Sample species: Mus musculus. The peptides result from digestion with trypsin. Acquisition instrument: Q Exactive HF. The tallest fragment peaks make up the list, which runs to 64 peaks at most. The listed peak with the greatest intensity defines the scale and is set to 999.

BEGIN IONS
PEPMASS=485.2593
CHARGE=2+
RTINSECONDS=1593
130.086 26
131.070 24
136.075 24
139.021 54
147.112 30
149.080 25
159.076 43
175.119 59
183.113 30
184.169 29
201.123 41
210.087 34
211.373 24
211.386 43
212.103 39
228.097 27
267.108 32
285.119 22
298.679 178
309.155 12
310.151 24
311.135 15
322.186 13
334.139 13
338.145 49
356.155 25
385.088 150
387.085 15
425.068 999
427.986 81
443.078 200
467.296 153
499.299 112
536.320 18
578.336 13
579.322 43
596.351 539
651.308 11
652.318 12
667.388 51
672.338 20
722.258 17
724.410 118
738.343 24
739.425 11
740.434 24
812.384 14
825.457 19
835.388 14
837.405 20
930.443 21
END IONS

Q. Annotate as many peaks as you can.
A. y5 (596.351), y5++ (298.679), y7 (724.410), y4 (499.299), y1 (175.119), y6 (667.388), y5-NH3 (579.322), b3-H2O (228.097), b5-H2O (356.155), b4-H2O (285.119), y8 (825.457), PPN internal (309.155)

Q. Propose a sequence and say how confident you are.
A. GSTGAPPNLR 0.99